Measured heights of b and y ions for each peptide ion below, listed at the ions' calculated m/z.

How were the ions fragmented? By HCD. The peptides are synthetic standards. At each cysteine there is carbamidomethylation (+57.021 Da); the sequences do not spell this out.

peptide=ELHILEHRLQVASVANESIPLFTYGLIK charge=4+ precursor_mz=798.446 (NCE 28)
147.113, int 8.9 = y1; 187.144, int 1.0 = y3++; 260.197, int 2.8 = y2; 380.193, int 10.3 = b3; 430.302, int 6.6 = y4; 493.277, int 6.2 = b4; 509.619, int 2.3 = b13+++; 526.313, int 65.9 = y9++
566.321, int 2.5 = b15+++; 582.855, int 2.5 = y10++; 593.366, int 6.1 = y5; 604.336, int 5.8 = b16+++; 606.361, int 3.1 = b5; 635.357, int 5.4 = b10++; 647.350, int 2.7 = b17+++; 684.891, int 5.0 = b11++
694.413, int 10.9 = y6; 720.410, int 11.9 = b12++; 735.404, int 5.6 = b6; 746.406, int 4.2 = b20+++; 763.926, int 23.8 = b13++; 813.460, int 18.9 = b14++; 841.482, int 34.5 = y7; 848.978, int 39.3 = b15++
906.000, int 28.6 = b16++; 954.566, int 13.6 = y8; 970.521, int 20.7 = b17++; 1014.037, int 32.3 = b18++; 1028.564, int 2.3 = b8; 1051.619, int 100.0 = y9; 1070.579, int 12.9 = b19++; 1141.648, int 2.4 = b9

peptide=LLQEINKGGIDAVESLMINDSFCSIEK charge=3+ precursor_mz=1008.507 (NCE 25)
147.113, int 16.4 = y1; 227.175, int 12.6 = b2; 276.155, int 17.4 = y2; 355.234, int 9.9 = b3; 389.239, int 8.2 = y3; 476.271, int 15.8 = y4; 484.277, int 16.1 = b4; 591.330, int 24.6 = b11++
597.361, int 12.3 = b5; 626.848, int 63.9 = b12++; 636.302, int 22.1 = y5; 676.383, int 23.1 = b13++; 740.904, int 24.6 = b14++; 783.371, int 10.6 = y6; 784.420, int 31.2 = b15++; 870.403, int 30.6 = y7
985.430, int 28.6 = y8; 1099.472, int 100.0 = y9; 1181.652, int 10.7 = b11; 1212.557, int 72.0 = y10; 1252.690, int 21.5 = b12; 1274.625, int 14.8 = b23++; 1343.597, int 58.6 = y11; 1456.681, int 14.5 = y12
1480.801, int 8.1 = b14; 1543.713, int 8.7 = y13; 1567.833, int 7.4 = b15; 1672.756, int 10.5 = y14

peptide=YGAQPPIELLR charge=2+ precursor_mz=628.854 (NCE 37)
175.119, int 7.3 = y1; 221.092, int 41.7 = b2; 288.203, int 2.2 = y2; 292.129, int 18.4 = b3; 370.737, int 10.3 = y6++; 401.287, int 8.1 = y3; 419.263, int 19.0 = y7++; 420.188, int 3.0 = b4
517.241, int 0.4 = b5; 530.330, int 6.7 = y4; 643.414, int 4.9 = y5; 740.466, int 32.3 = y6; 837.519, int 100.0 = y7; 965.578, int 2.8 = y8; 1036.615, int 1.4 = y9; 1093.636, int 3.8 = y10

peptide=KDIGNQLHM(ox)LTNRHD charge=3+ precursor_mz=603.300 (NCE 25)
134.045, int 7.2 = y1; 244.129, int 11.9 = b2; 271.104, int 5.6 = y2; 328.672, int 2.3 = b6++; 357.213, int 8.0 = b3; 451.711, int 12.2 = y7++; 453.743, int 19.7 = b8++; 520.241, int 13.1 = y8++
527.261, int 16.5 = b9++; 541.248, int 5.5 = y4; 576.783, int 5.1 = y9++; 583.803, int 7.7 = b10++; 640.812, int 4.2 = y10++; 642.295, int 12.4 = y5; 656.336, int 6.2 = b6; 697.833, int 3.8 = y11++
726.344, int 38.8 = y12++; 755.379, int 17.6 = y6; 769.399, int 11.6 = b13++; 769.420, int 11.6 = b7; 782.886, int 47.9 = y13++; 837.928, int 3.0 = b14++; 840.400, int 100.0 = y14++; 902.415, int 12.5 = y7
906.479, int 4.5 = b8; 1039.474, int 3.6 = y8

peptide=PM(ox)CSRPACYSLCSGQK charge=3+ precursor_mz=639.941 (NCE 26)
147.113, int 11.4 = y1; 245.095, int 26.7 = b2; 275.171, int 2.8 = y2; 324.633, int 4.1 = b5++; 332.193, int 3.2 = y3; 390.189, int 1.5 = y7++; 405.126, int 3.9 = b3; 408.678, int 1.5 = b7++
419.225, int 6.8 = y4; 488.694, int 9.5 = b8++; 551.736, int 1.3 = y9++; 570.225, int 6.5 = b9++; 579.255, int 9.8 = y5; 613.741, int 10.4 = b10++; 635.781, int 4.7 = y11++; 648.259, int 2.2 = b5
670.283, int 5.0 = b11++; 692.340, int 7.5 = y6; 713.832, int 3.1 = y12++; 750.299, int 6.0 = b12++; 757.348, int 13.0 = y13++; 779.372, int 13.9 = y7; 793.815, int 2.2 = b13++; 816.349, int 3.0 = b7
822.325, int 3.9 = b14++; 837.363, int 100.0 = y14++; 886.355, int 6.4 = b15++; 910.881, int 45.9 = y15++; 942.435, int 7.1 = y8; 1102.466, int 3.1 = y9; 1226.475, int 1.5 = b10; 1270.555, int 2.2 = y11
1339.559, int 1.7 = b11

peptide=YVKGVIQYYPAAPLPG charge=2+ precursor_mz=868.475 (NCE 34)
173.092, int 100.0 = y2; 263.139, int 1.1 = b2; 286.176, int 2.0 = y3; 383.229, int 4.6 = y4; 391.234, int 0.8 = b3; 448.255, int 2.3 = b4; 454.266, int 1.7 = y5; 476.269, int 1.6 = b8++
547.324, int 3.6 = b5; 557.800, int 0.6 = b9++; 606.327, int 0.4 = b10++; 622.356, int 2.3 = y7; 641.845, int 0.2 = b11++; 660.408, int 2.9 = b6; 785.419, int 0.8 = y8; 788.466, int 2.9 = b7
951.530, int 4.8 = b8; 1114.593, int 5.8 = b9; 1211.646, int 0.4 = b10; 1282.683, int 0.8 = b11; 1353.720, int 3.5 = b12; 1450.773, int 0.3 = b13; 1563.857, int 1.3 = b14

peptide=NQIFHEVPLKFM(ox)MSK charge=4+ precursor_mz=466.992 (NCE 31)
147.113, int 13.7 = y1; 234.145, int 8.6 = y2; 243.109, int 16.2 = b2; 330.148, int 1.6 = y5++; 333.178, int 18.9 = y8+++; 356.193, int 3.5 = b3; 365.185, int 7.8 = y3; 385.185, int 1.8 = b6++
394.196, int 8.6 = y6++; 434.719, int 1.2 = b7++; 450.738, int 10.2 = y7++; 454.902, int 28.1 = y11+++; 499.264, int 100.0 = y8++; 503.925, int 49.5 = y12+++; 512.221, int 6.9 = y4; 541.619, int 11.5 = y13+++
548.798, int 5.8 = y9++; 613.320, int 11.0 = y10++; 659.289, int 22.9 = y5; 681.849, int 17.1 = y11++; 755.383, int 4.2 = y12++; 769.363, int 5.2 = b6; 787.384, int 18.6 = y6; 900.468, int 7.6 = y7
997.521, int 9.2 = y8